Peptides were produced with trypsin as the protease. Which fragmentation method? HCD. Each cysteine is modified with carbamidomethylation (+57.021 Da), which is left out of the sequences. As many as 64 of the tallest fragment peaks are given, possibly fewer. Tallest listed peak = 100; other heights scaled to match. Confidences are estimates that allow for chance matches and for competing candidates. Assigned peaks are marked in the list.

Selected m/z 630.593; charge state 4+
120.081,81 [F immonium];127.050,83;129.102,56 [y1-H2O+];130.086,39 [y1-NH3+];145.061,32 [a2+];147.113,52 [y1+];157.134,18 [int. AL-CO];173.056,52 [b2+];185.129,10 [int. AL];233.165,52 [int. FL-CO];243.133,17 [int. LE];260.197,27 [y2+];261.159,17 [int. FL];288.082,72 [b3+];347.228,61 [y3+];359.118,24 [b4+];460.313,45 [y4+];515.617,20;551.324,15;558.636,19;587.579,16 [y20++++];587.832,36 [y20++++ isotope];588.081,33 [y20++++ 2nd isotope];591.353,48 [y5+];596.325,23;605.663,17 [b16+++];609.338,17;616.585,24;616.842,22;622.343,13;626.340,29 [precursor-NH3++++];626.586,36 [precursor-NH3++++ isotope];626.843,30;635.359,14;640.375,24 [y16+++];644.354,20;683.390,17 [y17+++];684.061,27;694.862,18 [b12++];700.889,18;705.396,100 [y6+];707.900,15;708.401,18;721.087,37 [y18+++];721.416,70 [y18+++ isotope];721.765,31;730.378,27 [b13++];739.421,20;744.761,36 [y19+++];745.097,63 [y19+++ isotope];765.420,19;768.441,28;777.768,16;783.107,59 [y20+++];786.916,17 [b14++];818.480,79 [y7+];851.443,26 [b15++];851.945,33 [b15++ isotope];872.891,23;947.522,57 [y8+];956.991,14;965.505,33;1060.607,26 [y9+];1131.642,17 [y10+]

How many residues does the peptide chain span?
It contains 22 residues.

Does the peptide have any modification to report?
No reportable modification.

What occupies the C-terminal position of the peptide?
That is lysine (K).

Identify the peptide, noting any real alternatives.
#1 GDDALEKRFLDKALELNMLSLK [0.99]